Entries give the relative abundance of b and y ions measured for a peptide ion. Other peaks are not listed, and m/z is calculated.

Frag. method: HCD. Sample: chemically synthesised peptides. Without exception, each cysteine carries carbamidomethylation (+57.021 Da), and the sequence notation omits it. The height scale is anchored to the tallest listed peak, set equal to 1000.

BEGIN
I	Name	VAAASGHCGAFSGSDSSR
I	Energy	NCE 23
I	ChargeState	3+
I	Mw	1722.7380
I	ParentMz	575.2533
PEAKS
[171.113, 239] b2
[242.150, 75] b3
[313.187, 31] b4
[348.151, 47] y7^2
[349.183, 16] y3
[406.179, 17] b9^2
[421.686, 47] y8^2
[441.698, 62] b10^2
[464.210, 35] y4
[515.232, 50] b11^2
[551.242, 57] y5
[558.748, 39] b12^2
[565.730, 12] y11^2
[587.259, 14] b13^2
[608.263, 147] y6
[634.260, 11] y12^2
[662.770, 70] y13^2
[695.295, 161] y7
[706.286, 199] y14^2
[741.805, 224] y15^2
[777.323, 1000] y16^2
[812.842, 347] y17^2
[842.364, 59] y8
[882.389, 97] b10
[970.422, 23] y10
[1029.457, 26] b11
[1130.453, 10] y11
END

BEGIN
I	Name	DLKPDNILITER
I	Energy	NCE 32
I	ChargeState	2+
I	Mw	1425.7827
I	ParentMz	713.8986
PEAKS
[175.119, 33] y1
[229.118, 13] b2
[304.162, 8] y2
[357.213, 14] b3
[405.209, 28] y3
[454.266, 7] b4
[518.293, 32] y4
[535.796, 50] y9^2
[569.293, 8] b5
[599.843, 204] y10^2
[631.377, 62] y5
[656.385, 35] y11^2
[744.461, 20] y6
[796.420, 8] b7
[858.504, 95] y7
[973.531, 40] y8
[1070.584, 1000] y9
[1198.679, 21] y10
END

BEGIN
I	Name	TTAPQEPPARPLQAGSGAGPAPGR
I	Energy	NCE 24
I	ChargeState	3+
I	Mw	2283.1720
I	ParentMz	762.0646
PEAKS
[203.103, 27] b2
[249.145, 5] y5^2
[274.140, 12] b3
[277.656, 3] y6^2
[329.193, 12] y3
[371.193, 7] b4
[497.283, 28] y5
[499.251, 16] b5
[513.260, 3] y12^2
[525.272, 11] b10^2
[554.305, 39] y6
[618.328, 13] y14^2
[625.342, 13] y7
[628.294, 110] b6
[682.363, 24] y8
[696.379, 23] y15^2
[725.346, 6] b7
[729.889, 19] b14^2
[731.897, 4] y16^2
[758.399, 16] b15^2
[769.395, 13] y9
[780.424, 45] y17^2
[801.915, 5] b16^2
[826.417, 24] y10
[828.950, 1000] y18^2
[865.945, 6] b18^2
[893.471, 168] y19^2
[894.455, 91] b19^2
[897.454, 21] y11
[957.501, 54] y20^2
[978.500, 6] b21^2
[1006.027, 285] y21^2
[1025.512, 7] y12
[1041.546, 51] y22^2
[1049.537, 8] b10
[1235.649, 10] y14
END

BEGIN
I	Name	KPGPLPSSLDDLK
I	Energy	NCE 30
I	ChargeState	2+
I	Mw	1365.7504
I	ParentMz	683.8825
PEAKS
[147.113, 646] y1
[226.155, 360] b2
[260.197, 780] y2
[375.224, 169] y3
[490.251, 57] y4
[493.313, 92] b5
[554.288, 81] b11^2
[619.835, 638] y12^2
[764.430, 65] b8
[874.452, 739] y8
[992.541, 239] b10
[1084.589, 226] y10
[1107.568, 1000] b11
[1141.610, 414] y11
[1220.652, 361] b12
[1238.663, 365] y12
END

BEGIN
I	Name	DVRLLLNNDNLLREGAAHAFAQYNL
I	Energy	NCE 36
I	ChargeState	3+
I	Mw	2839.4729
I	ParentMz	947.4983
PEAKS
[132.102, 22] y1
[215.103, 23] b2
[246.145, 111] y2
[371.204, 58] b3
[409.208, 69] y3
[484.288, 22] b4
[527.288, 20] b9^2
[537.267, 24] y4
[584.309, 12] b10^2
[597.372, 32] b5
[640.852, 21] b11^2
[697.394, 38] b12^2
[710.456, 29] b6
[755.372, 9] y6
[775.444, 61] b13^2
[824.499, 20] b7
[839.965, 36] b14^2
[894.463, 21] y16^2
[903.995, 93] b16^2
[938.542, 36] b8
[939.513, 1000] b17^2
[1008.043, 232] b18^2
[1043.561, 163] b19^2
[1053.569, 129] b9
[1117.095, 116] b20^2
[1152.614, 101] b21^2
[1167.612, 13] b10
[1216.643, 59] b22^2
END

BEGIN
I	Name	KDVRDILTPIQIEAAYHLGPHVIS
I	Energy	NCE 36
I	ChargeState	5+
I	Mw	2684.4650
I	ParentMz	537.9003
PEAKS
[106.050, 119] y1
[110.071, 211] imm H
[219.134, 108] y2
[228.134, 7] y4^2
[244.129, 23] b2
[307.666, 31] b5^2
[314.519, 7] b8^3
[318.202, 9] y3
[346.870, 17] b9^3
[364.208, 63] b6^2
[420.751, 134] b7^2
[430.243, 18] y8^2
[471.274, 1000] b8^2
[499.299, 15] b4
[512.272, 25] y14^3
[519.801, 362] b9^2
[547.293, 35] y10^2
[552.314, 26] y5
[576.343, 260] b10^2
[582.812, 98] y11^2
[609.336, 68] y6
[614.326, 28] b5
[640.372, 106] b11^2
[647.333, 92] y12^2
[703.875, 93] y13^2
[722.420, 35] y7
[727.410, 24] b6
[761.435, 14] b13^2
[767.904, 18] y14^2
[824.446, 18] y15^2
[840.494, 35] b7
[859.478, 36] y8
[941.541, 67] b8
[1022.542, 21] y9
[1093.579, 13] y10
[1151.678, 15] b10
[1164.616, 17] y11
END